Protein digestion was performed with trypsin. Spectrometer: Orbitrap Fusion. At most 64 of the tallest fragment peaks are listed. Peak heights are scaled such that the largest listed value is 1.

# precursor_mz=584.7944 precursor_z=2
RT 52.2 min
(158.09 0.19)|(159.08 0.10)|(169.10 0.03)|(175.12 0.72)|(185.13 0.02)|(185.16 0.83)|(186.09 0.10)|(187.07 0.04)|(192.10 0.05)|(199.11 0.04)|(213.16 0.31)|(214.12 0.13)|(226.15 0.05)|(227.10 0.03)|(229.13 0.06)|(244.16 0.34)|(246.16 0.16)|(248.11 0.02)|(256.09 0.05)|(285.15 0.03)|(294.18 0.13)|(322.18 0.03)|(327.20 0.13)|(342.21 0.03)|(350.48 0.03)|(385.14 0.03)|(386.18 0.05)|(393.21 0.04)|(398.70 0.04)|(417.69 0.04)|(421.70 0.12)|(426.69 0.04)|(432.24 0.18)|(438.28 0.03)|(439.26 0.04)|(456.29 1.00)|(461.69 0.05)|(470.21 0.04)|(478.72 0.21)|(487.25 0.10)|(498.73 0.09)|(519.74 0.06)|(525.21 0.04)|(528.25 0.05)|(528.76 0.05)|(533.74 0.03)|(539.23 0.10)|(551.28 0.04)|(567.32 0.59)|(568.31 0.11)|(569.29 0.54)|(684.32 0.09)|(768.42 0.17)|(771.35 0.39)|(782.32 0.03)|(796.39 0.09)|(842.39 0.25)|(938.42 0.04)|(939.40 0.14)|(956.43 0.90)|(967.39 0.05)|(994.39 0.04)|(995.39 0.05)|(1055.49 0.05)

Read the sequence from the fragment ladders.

The 2+ precursor at m/z 584.7944 corresponds to a neutral mass of 1167.574 Da.

y ions in order from the C-terminus, measured from water plus a proton (19.018):
y1 175.12: +156.10 = R
y2 246.16: +71.04 = A
y3 432.24: +186.08 = W
y4 569.29: +137.05 = H
y5 684.32: +115.03 = D
y6 771.35: +87.03 = S
y7 842.39: +71.04 = A
y8 956.43: +114.04 = N
y9 1055.49: +99.06 = V
Interval from the last y ion to the full peptide (MH+): 113.09 = L/I

From a start of one proton (1.007), the b ions read from the N-terminal end:
b2 213.16: +212.15 = a gap (could be L/I + V, in either order)
b3 327.20: +114.04 = N

Result: LVNASDHWAR, 1167.579 Da (calculated). The masses do not tell L from I, so that choice is not read from the ladders.

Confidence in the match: 0.99
Matched peaks:
158.09  y_1-17
159.08  internal AS
175.12  y_1
185.16  a_2
186.09  internal NA
213.16  b_2
214.12  internal VN
229.13  y_2-17
246.16  y_2
327.20  b_3
386.18  y_6(2+)
421.70  y_7(2+)
432.24  y_3
470.21  y_8-17(2+)
478.72  y_8(2+)
519.74  y_9-17(2+)
528.25  y_9(2+)
528.76  y_9(2+) 13C
551.28  y_4-18
569.29  y_4
684.32  y_5
771.35  y_6
842.39  y_7
938.42  y_8-18
939.40  y_8-17
956.43  y_8
1055.49  y_9